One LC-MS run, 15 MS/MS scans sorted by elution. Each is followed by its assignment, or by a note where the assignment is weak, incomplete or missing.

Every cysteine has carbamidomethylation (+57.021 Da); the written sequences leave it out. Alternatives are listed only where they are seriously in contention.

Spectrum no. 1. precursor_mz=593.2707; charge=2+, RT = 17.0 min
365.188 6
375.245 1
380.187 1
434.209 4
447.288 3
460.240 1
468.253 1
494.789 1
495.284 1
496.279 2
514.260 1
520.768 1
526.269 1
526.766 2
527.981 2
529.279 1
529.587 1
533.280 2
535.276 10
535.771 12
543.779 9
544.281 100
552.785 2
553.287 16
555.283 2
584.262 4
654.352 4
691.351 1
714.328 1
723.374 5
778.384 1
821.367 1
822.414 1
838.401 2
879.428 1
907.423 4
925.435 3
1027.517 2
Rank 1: R[Label:13C(6)]SDS[Phospho]VSASER[Label:13C(6)] (99%)
Peaks accounted for:
y(4): 468.253
y(5): 555.283
y(6): 654.352
b(3): 365.188
y(3)-NH3: 380.187
y(7)-H3PO4: 723.374
y(8)-H3PO4: 838.401
y(9)-H3PO4: 925.435
b(4)-H3PO4: 434.209
b(5)-H3PO4: 533.280
b(7)-H3PO4: 691.351
b(8)-H3PO4: 778.384
b(9)-H3PO4: 907.423
parent-H3PO4^2: 544.281
parent-H2O^2: 584.262

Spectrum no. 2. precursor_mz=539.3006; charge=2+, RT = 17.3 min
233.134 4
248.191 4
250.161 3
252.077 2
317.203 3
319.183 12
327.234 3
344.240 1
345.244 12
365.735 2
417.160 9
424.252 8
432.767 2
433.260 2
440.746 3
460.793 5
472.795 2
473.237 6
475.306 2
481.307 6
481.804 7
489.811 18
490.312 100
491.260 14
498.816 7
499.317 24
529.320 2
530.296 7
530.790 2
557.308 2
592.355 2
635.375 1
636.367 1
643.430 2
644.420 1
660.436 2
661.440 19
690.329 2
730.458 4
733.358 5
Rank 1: SR[Label:13C(6)]S[Phospho]PGR[Label:13C(6)]PPK[Label:2H(4)] (99%)
Peaks accounted for:
y(2): 248.191
y(3): 345.244
y(6): 661.440
b(2): 250.161
b(3): 417.160
b(6): 733.358
y(3)-H2O: 327.234
y(6)-NH3: 644.420
y(7)-H3PO4: 730.458
y(7)-H3PO4^2: 365.735
b(2)-NH3: 233.134
b(3)-H3PO4: 319.183
b(6)-H3PO4: 635.375
parent-H3PO4^2: 490.312
parent-H2O^2: 530.296
parent-NH3^2: 530.790
internal PGR[Label:13C(6)]: 317.203

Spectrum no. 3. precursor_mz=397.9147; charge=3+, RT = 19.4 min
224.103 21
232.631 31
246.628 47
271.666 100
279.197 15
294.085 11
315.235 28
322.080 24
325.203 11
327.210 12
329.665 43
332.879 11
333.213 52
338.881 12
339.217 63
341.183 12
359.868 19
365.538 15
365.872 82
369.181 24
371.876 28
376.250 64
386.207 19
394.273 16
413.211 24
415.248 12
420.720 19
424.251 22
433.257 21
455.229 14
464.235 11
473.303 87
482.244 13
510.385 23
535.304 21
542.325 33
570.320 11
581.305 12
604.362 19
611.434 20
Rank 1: unidentified

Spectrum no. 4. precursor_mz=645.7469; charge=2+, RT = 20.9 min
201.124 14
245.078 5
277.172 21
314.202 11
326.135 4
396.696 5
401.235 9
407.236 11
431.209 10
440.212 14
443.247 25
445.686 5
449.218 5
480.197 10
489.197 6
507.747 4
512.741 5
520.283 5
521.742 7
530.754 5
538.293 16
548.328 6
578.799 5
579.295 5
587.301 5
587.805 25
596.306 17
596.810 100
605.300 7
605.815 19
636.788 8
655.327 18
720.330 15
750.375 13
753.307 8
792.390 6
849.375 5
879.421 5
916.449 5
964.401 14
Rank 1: EVDEDS[Phospho]EPER[Label:13C(6)] (90%)
Peaks accounted for:
y(3): 407.236
y(5)-H3PO4: 605.300
y(6)-H3PO4: 720.330
y(7)-H3PO4: 849.375
y(8)-H3PO4: 964.401
b(3)-H2O: 326.135
a(2): 201.124

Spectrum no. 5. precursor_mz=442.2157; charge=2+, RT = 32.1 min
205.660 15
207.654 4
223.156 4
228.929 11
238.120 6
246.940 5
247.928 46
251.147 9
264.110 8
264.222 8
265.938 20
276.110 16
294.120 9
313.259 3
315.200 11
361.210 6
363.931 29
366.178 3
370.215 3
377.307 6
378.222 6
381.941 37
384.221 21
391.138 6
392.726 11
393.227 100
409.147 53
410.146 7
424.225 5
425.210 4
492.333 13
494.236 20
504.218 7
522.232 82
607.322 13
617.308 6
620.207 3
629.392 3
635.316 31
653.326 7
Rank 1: S[Phospho]SHDLLK[Label:2H(4)] (65%); or SS[Phospho]HDLLK[Label:2H(4)] (35%)
Peaks accounted for (best match):
y(2): 264.222
y(3): 377.307
y(4): 492.333
y(5): 629.392
y(5)^2: 315.200
b(5): 620.207
b(3)-H3PO4: 294.120
b(4)-H3PO4: 409.147
b(5)-H3PO4: 522.232
b(6)-H3PO4: 635.316
parent-H3PO4^2: 393.227
internal HDL: 366.178

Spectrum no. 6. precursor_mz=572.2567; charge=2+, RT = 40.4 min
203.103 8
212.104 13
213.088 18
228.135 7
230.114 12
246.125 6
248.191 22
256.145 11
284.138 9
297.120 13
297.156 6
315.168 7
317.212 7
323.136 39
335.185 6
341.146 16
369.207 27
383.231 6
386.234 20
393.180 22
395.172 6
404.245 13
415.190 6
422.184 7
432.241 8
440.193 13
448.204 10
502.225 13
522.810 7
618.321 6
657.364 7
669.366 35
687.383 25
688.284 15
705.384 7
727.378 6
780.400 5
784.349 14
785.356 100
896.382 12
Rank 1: ETQPWSS[Phospho]PK[Label:2H(4)] (98%)
Peaks accounted for:
y(2): 248.191
y(3): 415.190
y(4): 502.225
y(6): 785.356
y(6)^2: 393.180
y(3)-H3PO4: 317.212
y(4)-H3PO4: 404.245
y(6)-H3PO4: 687.383
y(7)-NH3: 896.382
y(7)-H2O^2: 448.204
b(2)-H2O: 213.088
b(3)-H2O: 341.146
a(2): 203.103
internal TQ-H2O: 212.104
internal TQ: 230.114
internal PW-CO: 256.145
internal PW: 284.138

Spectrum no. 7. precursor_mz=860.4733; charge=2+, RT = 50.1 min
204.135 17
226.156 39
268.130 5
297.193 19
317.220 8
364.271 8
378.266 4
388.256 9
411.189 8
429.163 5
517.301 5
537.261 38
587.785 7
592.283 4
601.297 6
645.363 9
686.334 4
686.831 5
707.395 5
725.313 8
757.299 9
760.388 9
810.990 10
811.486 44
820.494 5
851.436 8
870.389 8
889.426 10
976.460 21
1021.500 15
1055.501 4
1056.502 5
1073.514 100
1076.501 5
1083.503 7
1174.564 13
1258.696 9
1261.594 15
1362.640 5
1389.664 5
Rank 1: R[Label:13C(6)]K[Label:2H(4)]S[Phospho]PGVAAAVAEDGGLK[Label:2H(4)] (60%)
Peaks accounted for:
y(4): 378.266
y(14): 1258.696
b(3)-H3PO4: 364.271
parent-H3PO4^2: 811.486

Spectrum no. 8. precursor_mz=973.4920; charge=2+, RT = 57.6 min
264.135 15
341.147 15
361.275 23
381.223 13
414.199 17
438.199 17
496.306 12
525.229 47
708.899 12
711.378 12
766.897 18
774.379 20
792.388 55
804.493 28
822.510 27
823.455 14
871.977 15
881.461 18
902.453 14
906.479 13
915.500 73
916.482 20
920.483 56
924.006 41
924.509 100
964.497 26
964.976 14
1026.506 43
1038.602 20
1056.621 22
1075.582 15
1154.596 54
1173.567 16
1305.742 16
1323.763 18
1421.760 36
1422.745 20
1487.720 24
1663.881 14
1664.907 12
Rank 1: SPPDQPAVPHPPPST[Phospho]PIK[Label:2H(4)] (65%); or SPPDQPAVPHPPPS[Phospho]TPIK[Label:2H(4)] (25%)
Peaks accounted for (best match):
y(3): 361.275
y(8): 920.483
y(10): 1154.596
y(13): 1421.760
y(13)^2: 711.378
y(16)^2: 881.461
b(5): 525.229
b(8): 792.388
b(10): 1026.506
y(8)-H3PO4: 822.510
y(8)-H2O: 902.453
y(10)-H3PO4: 1056.621
y(13)-H3PO4: 1323.763
y(14)-NH3^2: 766.897
y(16)-H3PO4: 1663.881
b(3)-H2O: 264.135
b(8)-H2O: 774.379
b(15)-H3PO4: 1487.720
parent-H3PO4^2: 924.509
parent-H2O^2: 964.497
parent-NH3^2: 964.976
internal PDQ: 341.147
internal PPDQ: 438.199

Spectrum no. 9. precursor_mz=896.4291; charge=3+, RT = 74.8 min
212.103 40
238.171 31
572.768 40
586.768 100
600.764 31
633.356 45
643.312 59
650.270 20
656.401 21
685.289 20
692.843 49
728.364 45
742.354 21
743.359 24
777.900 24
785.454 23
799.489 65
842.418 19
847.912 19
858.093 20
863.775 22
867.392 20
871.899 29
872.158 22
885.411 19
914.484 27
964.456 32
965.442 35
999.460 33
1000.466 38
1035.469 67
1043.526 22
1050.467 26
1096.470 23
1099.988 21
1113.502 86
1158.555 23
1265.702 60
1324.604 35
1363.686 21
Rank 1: FDVGHESINNPNPNMLS[Phospho]K[Label:2H(4)]EEISK[Label:2H(4)] (85%)
Peaks accounted for:
y(2): 238.171
y(11): 1363.686
b(6): 685.289
b(8): 885.411
b(9): 999.460
b(10): 1113.502
b(12): 1324.604
y(11)-H3PO4: 1265.702
y(11)-H3PO4^2: 633.356
b(10)-NH3: 1096.470
parent-H3PO4^3: 863.775
b(9) 13C: 1000.466

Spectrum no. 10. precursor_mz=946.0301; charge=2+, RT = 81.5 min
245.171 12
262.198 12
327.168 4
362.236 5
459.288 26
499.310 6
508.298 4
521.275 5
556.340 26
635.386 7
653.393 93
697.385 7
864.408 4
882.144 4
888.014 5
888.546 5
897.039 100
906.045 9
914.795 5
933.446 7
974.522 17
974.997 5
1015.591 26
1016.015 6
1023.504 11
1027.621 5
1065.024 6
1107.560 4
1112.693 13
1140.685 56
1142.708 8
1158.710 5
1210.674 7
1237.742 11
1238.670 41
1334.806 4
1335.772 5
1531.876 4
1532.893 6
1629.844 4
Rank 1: VR[Label:13C(6)]PAS[Phospho]TGGLSLLPPPPGGK[Label:2H(4)] (55%); or VR[Label:13C(6)]PASTGGLS[Phospho]LLPPPPGGK[Label:2H(4)] (25%); or VR[Label:13C(6)]PAST[Phospho]GGLSLLPPPPGGK[Label:2H(4)] (15%)
Peaks accounted for (best match):
y(4): 362.236
y(5): 459.288
y(6): 556.340
y(7): 653.393
b(2): 262.198
b(12): 1238.670
y(17)-H3PO4: 1531.876
b(2)-NH3: 245.171
b(5)-H3PO4: 499.310
b(11)-H2O: 1107.560
b(12)-H3PO4: 1140.685
b(13)-H3PO4: 1237.742
a(12): 1210.674
parent-H3PO4^2: 897.039

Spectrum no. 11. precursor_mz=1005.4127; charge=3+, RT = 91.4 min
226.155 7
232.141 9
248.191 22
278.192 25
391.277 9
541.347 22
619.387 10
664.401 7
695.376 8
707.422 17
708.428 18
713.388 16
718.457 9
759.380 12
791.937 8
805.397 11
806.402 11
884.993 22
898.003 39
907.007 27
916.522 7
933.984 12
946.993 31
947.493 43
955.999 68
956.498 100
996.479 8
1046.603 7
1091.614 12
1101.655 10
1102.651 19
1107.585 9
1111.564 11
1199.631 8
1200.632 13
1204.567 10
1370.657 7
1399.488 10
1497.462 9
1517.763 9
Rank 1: HS[Phospho]TSGTDEGEDGDEPDDGSNDVVDLLPR[Label:13C(6)] (25%); or HSTS[Phospho]GTDEGEDGDEPDDGSNDVVDLLPR[Label:13C(6)] (20%); or HSTSGT[Phospho]DEGEDGDEPDDGSNDVVDLLPR[Label:13C(6)] (10%); or HST[Phospho]SGTDEGEDGDEPDDGSNDVVDLLPR[Label:13C(6)] (10%)
Peaks accounted for (best match):
y(2): 278.192
y(3): 391.277
y(5): 619.387
y(6): 718.457
y(9): 1046.603
y(14): 1517.763
y(14)^2: 759.380
b(14): 1497.462
b(14)-H3PO4: 1399.488

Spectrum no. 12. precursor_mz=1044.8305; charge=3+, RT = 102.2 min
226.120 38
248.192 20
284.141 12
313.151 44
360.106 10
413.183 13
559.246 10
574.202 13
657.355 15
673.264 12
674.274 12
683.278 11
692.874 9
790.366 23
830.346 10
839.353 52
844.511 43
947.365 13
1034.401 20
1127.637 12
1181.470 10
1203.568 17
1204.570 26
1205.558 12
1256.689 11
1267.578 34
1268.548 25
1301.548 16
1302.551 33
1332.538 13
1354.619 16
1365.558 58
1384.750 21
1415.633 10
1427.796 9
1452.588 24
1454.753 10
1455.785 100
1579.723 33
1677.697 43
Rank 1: K[Label:2H(4)]PSLVSDLPWEGAAPQSPSFSGSEDSGS[Phospho]PK[Label:2H(4)] (85%); or K[Label:2H(4)]PSLVSDLPWEGAAPQSPSFSGSEDS[Phospho]GSPK[Label:2H(4)] (15%)
Peaks accounted for (best match):
y(2): 248.192
y(5): 559.246
y(6): 674.274
y(9): 947.365
y(10): 1034.401
y(11): 1181.470
y(13): 1365.558
y(13)^2: 683.278
y(14): 1452.588
y(16): 1677.697
y(16)^2: 839.353
y(25)^2: 1302.551
b(8): 844.511
b(10): 1127.637
b(11): 1256.689
b(12)^2: 657.355
b(13): 1384.750
b(13)^2: 692.874
b(14): 1455.785
y(13)-H3PO4: 1267.578
y(14)-H3PO4: 1354.619
y(16)-H3PO4: 1579.723
y(16)-H3PO4^2: 790.366
y(16)-H2O^2: 830.346
a(14): 1427.796
internal PQ: 226.120
internal PW: 284.141
internal PQS: 313.151
internal PWE: 413.183

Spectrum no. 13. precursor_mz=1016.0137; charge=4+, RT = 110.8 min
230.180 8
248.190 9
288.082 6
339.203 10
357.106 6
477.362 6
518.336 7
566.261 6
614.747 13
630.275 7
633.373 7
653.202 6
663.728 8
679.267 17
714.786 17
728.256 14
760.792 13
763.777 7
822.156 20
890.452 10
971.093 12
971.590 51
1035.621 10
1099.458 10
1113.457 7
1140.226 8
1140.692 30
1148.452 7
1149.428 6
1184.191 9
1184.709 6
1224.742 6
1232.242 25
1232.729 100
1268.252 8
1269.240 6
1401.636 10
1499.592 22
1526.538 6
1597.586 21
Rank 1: R[Label:13C(6)]LLEDS[Phospho]DS[Phospho]EDEAAPSPLQPALR[Label:13C(6)]PNPTAILDEAPK[Label:2H(4)]PK[Label:2H(4)] (90%)
Peaks accounted for:
y(2): 248.190
y(4): 477.362
y(18)^2: 971.590
y(19)^2: 1035.621
y(21)^2: 1140.692
y(21)^3: 760.792
y(22)^2: 1184.191
y(23)^2: 1232.729
y(23)^3: 822.156
y(24)^2: 1268.252
b(4): 518.336
b(5): 633.373
b(10)^2: 663.728
b(11)^2: 728.256
b(12): 1526.538
b(12)^2: 763.777
b(13): 1597.586
y(2)-H2O: 230.180
b(9)-H3PO4: 1113.457
b(10)-H3PO4^2: 614.747
b(11)-H3PO4^2: 679.267
b(12)-H3PO4^2: 714.786
b(13)-H3PO4: 1499.592
internal PLQ: 339.203

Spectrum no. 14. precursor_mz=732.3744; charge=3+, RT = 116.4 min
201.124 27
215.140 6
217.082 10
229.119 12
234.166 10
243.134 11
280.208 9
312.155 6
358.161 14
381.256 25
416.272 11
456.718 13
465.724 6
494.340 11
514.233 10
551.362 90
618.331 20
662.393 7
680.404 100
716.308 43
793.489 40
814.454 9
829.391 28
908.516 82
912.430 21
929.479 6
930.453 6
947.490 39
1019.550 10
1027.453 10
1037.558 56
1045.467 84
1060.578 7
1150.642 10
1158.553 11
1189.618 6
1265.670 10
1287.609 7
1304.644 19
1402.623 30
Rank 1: R[Label:13C(6)]AS[Phospho]LSDLTDLEDIEGLTVR[Label:13C(6)] (70%); or R[Label:13C(6)]ASLS[Phospho]DLTDLEDIEGLTVR[Label:13C(6)] (30%)
Peaks accounted for (best match):
y(2): 280.208
y(3): 381.256
y(4): 494.340
y(5): 551.362
y(6): 680.404
y(7): 793.489
y(8): 908.516
y(9): 1037.558
y(10): 1150.642
y(11): 1265.670
b(2): 234.166
b(6): 716.308
b(7): 829.391
b(8)^2: 465.724
b(9): 1045.467
b(10): 1158.553
b(12): 1402.623
y(6)-H2O: 662.393
y(9)-H2O: 1019.550
b(4)-H3PO4: 416.272
b(6)-H3PO4: 618.331
b(8)-H2O: 912.430
b(8)-H2O^2: 456.718
b(9)-H3PO4: 947.490
b(9)-H2O: 1027.453
b(9)-H2O^2: 514.233
b(10)-H3PO4: 1060.578
b(11)-H3PO4: 1189.618
b(12)-H3PO4: 1304.644
internal LS: 201.124
internal LT: 215.140
internal TD: 217.082
internal DL: 229.119
internal LE: 243.134
internal DLE: 358.161

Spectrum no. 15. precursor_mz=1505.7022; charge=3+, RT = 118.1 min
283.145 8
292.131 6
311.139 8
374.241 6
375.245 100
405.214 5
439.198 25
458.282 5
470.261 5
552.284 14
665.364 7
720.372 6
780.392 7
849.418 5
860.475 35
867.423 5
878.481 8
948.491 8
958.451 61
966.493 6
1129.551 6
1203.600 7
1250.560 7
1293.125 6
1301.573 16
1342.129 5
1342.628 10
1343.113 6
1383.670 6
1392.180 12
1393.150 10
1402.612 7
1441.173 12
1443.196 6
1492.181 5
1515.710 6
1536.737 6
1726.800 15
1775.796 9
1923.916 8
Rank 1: FYQLLDSVYSETSTPTPSPYATPTHTDITPMDPSFAT[Phospho]PPR[Label:13C(6)] (85%)
Peaks accounted for:
y(3): 375.245
y(8): 958.451
y(11): 1301.573
y(12): 1402.612
y(13): 1515.710
y(24)^2: 1342.129
y(26)^2: 1441.173
b(2): 311.139
b(3): 439.198
b(4): 552.284
b(5): 665.364
b(6): 780.392
b(7): 867.423
b(8): 966.493
b(9): 1129.551
b(26)^2: 1443.196
y(4)-H3PO4: 458.282
y(8)-H3PO4: 860.475
y(11)-H3PO4: 1203.600
y(24)-H3PO4^2: 1293.125
y(26)-H3PO4^2: 1392.180
y(29)-H3PO4^2: 1536.737
b(7)-H2O: 849.418
b(8)-H2O: 948.491
b(25)-H2O^2: 1383.670
b(27)-NH3^2: 1492.181
a(2): 283.145
internal YQ: 292.131
internal YQL: 405.214
internal QLLD: 470.261
y(24)^2 13C: 1342.628

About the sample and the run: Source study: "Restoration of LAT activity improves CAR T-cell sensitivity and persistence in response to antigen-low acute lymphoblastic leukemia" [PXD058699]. Sampled organism(s): Homo sapiens. Conditions of this sample: strain: Jurkat (CD22BBz CAR clone) co-incubated with NALM6; material: cells; time: 15 min co-incubation; extract: phosphopeptides (TiO2 and Fe-NTA enrichment); fraction: high pH fraction 11. The protease used was trypsin. Mass spectrometer: Q Exactive HF-X. Fragmentation method: HCD.